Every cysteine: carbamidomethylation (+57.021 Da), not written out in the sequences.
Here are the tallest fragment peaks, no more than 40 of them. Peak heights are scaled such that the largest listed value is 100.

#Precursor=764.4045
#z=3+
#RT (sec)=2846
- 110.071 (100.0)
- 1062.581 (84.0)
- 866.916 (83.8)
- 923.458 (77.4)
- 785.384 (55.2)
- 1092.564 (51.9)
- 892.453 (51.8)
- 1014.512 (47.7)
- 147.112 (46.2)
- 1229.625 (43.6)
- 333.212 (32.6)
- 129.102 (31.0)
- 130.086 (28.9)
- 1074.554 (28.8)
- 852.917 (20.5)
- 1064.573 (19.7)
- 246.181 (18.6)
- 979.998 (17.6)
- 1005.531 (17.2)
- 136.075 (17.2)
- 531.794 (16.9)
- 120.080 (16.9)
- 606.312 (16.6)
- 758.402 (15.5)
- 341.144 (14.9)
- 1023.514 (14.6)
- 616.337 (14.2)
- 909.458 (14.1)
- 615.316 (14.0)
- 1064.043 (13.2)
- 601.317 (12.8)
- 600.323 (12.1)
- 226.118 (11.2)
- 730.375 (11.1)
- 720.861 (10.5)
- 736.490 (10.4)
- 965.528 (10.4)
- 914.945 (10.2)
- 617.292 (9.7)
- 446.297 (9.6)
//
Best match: RSTIGTFEISHPNEYLISVK
Probability correct: 0.99
Alternatives: none
Mods: none | Calculated mass: 2290.1957 Da | Precursor mass error: -1.8 ppm | Share of listed intensity explained: 94% | Bonds covered: 13 of 19 | Measured neutral mass: 2290.192 Da | Stretches of unproven order: R1-T6, F7-E8
Peaks accounted for: 147.11 (y1 +K), 246.18 (y2 +V), 333.21 (y3 +S), 446.30 (y4 +I), 965.53 (y8), 1062.58 (y9 +P), 531.79 (y9^2+), 600.32 (y10^2+ +H), 616.34 (b6), 892.45 (b8 +FE), 1005.53 (b9 +I), 1092.56 (b10 +S), 1229.63 (b11 +H), 615.32 (b11^2+), 720.86 (b13^2+ +PN), 785.38 (b14^2+ +E), 866.92 (b15^2+ +Y), 923.46 (b16^2+ +L), 980.00 (b17^2+ +I), 1023.51 (b18^2+ +S), 129.10 (y1-H2O), 130.09 (y1-NH3), 1074.55 (b10-H2O), 606.31 (b11-H2O^2+), 914.95 (b16-NH3^2+), 1014.51 (b18-H2O^2+), 1064.04 (b19-H2O^2+), 1064.57 (a10), 758.40 (precursor-H2O^3+), 341.14 (int PNE), 617.29 (int PNEYL), 730.38 (int PNEYLI), 110.07 (Imm-H), 120.08 (Imm-F), 136.08 (Imm-Y)

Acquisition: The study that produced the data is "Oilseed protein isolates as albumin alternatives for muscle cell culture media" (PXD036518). Recorded for this sample: organism: Brassica napus; material: rapeseed protein isolate; extract: alkaline extraction, acid precipitation, soluble at pH 7.2, ultrafiltration 3 kDa. The proteins underwent trypsin digestion. Setup: Orbitrap Exploris 480, HCD.